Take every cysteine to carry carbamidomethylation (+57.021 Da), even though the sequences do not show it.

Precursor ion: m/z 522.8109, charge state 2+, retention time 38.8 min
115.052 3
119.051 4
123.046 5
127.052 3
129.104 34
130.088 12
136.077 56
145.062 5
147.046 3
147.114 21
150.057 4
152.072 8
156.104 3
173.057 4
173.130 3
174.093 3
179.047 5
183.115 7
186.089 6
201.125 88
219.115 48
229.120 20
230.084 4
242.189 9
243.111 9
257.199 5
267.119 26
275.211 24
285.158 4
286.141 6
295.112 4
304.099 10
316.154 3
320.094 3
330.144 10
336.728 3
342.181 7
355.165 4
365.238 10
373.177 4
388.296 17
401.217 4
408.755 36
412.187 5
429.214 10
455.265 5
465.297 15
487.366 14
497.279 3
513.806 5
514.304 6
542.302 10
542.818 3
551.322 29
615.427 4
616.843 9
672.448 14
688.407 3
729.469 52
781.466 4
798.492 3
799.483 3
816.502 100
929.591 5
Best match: DLSGGQVLKK (prob. 0.99)
PTMs: none | Chemical formula: C45H81N13O15 | Monoisotopic mass: 1043.5975 Da | Precursor error: +9.3 ppm | Intensity explained: 67% | Bonds covered: 9 of 9 | Observed mass: 1043.607 Da
Explained peaks:
147.114: y1
275.211: y2
388.296: y3
487.366: y4
615.427: y5
672.448: y6
336.728: y6 2+
729.469: y7
365.238: y7 2+
816.502: y8
408.755: y8 2+
929.591: y9
465.297: y9 2+
229.120: b2
316.154: b3
373.177: b4
129.104: y1-H2O
130.088: y1-NH3
257.199: y2-H2O
798.492: y8-H2O
799.483: y8-NH3
355.165: b4-H2O
412.187: b5-H2O
201.125: a2
513.806: precursor-H2O 2+
514.304: precursor-NH3 2+
115.052: internal GG
127.052: internal SG-H2O
145.062: internal SG
186.089: internal GQ
242.189: internal LK
243.111: internal GGQ
285.158: internal GQV
330.144: internal SGGQ
342.181: internal GGQV

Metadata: The biological material was derived from Homo sapiens. Fragmentation was carried out by HCD.